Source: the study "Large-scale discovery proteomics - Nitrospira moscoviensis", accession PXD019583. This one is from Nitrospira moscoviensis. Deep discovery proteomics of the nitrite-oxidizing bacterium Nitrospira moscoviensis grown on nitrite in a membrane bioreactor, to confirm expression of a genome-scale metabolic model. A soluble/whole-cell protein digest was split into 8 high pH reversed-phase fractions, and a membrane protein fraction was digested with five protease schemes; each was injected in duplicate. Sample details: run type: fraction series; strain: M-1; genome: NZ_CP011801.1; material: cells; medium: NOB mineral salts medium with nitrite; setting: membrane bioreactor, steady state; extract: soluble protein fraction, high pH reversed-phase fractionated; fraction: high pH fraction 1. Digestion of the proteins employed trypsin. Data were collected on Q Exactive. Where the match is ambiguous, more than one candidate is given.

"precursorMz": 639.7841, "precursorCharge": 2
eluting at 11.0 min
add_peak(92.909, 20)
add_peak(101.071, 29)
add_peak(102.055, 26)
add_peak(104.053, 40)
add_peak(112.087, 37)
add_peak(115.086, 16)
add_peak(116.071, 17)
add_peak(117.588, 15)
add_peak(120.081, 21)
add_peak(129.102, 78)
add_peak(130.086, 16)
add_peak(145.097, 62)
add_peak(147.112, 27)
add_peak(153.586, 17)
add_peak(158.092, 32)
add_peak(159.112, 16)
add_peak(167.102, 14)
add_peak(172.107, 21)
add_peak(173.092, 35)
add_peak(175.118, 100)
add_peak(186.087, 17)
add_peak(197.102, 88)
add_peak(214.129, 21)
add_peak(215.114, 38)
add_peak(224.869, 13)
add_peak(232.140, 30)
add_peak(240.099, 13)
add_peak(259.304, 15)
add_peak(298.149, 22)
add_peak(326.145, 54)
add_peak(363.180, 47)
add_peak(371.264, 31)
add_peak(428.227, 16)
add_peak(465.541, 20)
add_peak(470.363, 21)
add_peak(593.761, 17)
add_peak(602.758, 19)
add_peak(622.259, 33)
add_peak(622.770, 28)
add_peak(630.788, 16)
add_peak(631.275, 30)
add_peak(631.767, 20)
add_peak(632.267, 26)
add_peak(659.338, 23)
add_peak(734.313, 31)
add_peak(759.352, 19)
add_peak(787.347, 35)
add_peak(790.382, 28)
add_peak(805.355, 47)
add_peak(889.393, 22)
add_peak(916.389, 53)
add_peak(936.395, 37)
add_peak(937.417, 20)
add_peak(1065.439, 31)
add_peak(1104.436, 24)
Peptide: GREMANQEMGR
How sure: 99%
Mods: none
Theoretical neutral mass: 1277.5605 Da
Share of listed intensity explained: 55%
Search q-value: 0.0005
From protein: Translation initiation factor IF-3 (infC, A0A0K2G714)
Residues whose order the peaks leave open: G1-R2, N6-Q7
Interpreted peaks:
immonium Q: 101.071
immonium E: 102.055
immonium M: 104.053
immonium R-NH3: 112.087
y1-NH3+: 158.092
y1+: 175.118
internal AN: 186.087
b2-NH3+: 197.102
b2+: 214.129
y2-NH3+: 215.114
y2+: 232.140
b3-NH3+: 326.145
y3+: 363.180
y10-NH3++: 602.758
p-H2O++: 630.788
p-NH3++: 631.275
y6+: 734.313
a7+: 759.352
b7+: 787.347
y7+: 805.355
b8+: 916.389
y8+: 936.395
y9+: 1065.439
b10+: 1104.436